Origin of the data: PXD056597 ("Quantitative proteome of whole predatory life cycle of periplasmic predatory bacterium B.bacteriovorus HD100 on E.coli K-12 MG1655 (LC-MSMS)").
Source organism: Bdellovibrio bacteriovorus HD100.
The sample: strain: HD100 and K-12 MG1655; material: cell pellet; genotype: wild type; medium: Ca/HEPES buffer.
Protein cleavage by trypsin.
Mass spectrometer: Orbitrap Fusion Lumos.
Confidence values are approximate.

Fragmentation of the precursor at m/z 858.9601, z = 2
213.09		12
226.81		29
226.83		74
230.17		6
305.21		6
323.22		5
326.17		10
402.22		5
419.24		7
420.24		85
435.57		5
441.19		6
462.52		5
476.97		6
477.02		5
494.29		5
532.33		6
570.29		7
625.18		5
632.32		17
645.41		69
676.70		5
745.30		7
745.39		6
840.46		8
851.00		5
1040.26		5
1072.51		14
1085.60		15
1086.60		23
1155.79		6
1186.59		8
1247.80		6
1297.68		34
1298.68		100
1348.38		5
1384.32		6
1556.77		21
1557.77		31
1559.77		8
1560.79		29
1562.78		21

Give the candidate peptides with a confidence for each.
[+304.2071]-DPDLDPDLLMLR
Conf.: firm

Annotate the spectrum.
1298.68 -> b9 | 420.24 -> b1 | 645.41 -> y5 | 1297.68 -> y11 | 632.32 -> b3 | 1085.60 -> y9 | 1072.51 -> b7 | 213.09 -> internal-PD | 326.17 -> internal-PDL | 840.46 -> y7-NH3 | 570.29 -> internal-PDLLM | 419.24 -> y3 | 305.21 -> intact tag | 441.19 -> internal-PDLD | 532.33 -> y4 | 745.39 -> b4 | 402.22 -> y3-NH3

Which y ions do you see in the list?
y3, y4, y5, y9 and y11.

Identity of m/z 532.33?
The signal at m/z 532.33 corresponds to y4, namely the last 4 residues (LMLR), charge 1+.

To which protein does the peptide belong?
Uncharacterized protein (Bd0857, Q6MPJ6), residues 183 to 194.

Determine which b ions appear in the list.
b1, b3, b4, b7 and b9.